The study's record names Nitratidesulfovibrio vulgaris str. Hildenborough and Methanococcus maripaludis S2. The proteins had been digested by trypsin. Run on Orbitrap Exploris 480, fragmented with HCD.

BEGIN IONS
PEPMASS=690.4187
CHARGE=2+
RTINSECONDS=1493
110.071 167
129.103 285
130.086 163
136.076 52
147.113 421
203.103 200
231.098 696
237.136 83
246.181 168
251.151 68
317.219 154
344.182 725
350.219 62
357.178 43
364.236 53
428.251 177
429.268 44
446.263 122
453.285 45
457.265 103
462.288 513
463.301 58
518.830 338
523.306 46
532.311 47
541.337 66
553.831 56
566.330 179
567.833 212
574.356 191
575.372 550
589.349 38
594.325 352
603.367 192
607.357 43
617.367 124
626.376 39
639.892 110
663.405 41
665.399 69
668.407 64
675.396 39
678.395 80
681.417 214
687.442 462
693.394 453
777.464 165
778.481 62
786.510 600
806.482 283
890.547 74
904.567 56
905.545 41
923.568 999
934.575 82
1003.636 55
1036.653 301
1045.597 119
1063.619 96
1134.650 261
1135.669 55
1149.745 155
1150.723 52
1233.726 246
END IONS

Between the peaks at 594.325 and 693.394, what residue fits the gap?
Peak-to-peak difference 99.069; matches valine (V), residue mass 99.068.

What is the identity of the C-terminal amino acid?
Lysine, i.e. K.

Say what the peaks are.
147.113 y1 +K
246.181 y2 +V
317.219 y3 +A
446.263 y4 +E
574.356 y5 +K
687.442 y6 +I
786.510 y7 +V
923.568 y8 +H
462.288 y8++
1036.653 y9 +L
518.830 y9++
1149.745 y10 +L
575.372 y10++
639.892 y11++ +E
231.098 b2 +TE
344.182 b3 +L
457.265 b4 +L
594.325 b5 +H
693.394 b6 +V
806.482 b7 +I
934.575 b8 +K
1063.619 b9 +E
532.311 b9++
1134.650 b10 +A
567.833 b10++
1233.726 b11 +V
617.367 b11++
129.103 y1-H2O
130.086 y1-NH3
428.251 y4-H2O
453.285 y8-H2O++
1045.597 b9-H2O
523.306 b9-H2O++
203.103 a2
566.330 a5
665.399 a6
778.481 a7
681.417 parent-H2O++
237.136 internal-HV
251.151 internal-LH
350.219 internal-LHV
364.236 internal-LLH
463.301 internal-LLHV
110.071 imm. H

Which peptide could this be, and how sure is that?
1. TELLHVIKEAVK (confident)

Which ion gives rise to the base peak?
For m/z 923.568, the assignment is y8: the last 8 residues (HVIKEAVK), charge 1+.

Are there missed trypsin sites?
The number of missed sites is 1: after K8.

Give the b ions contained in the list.
b2, b3, b4, b5, b6, b7, b8, b9, b10 and b11.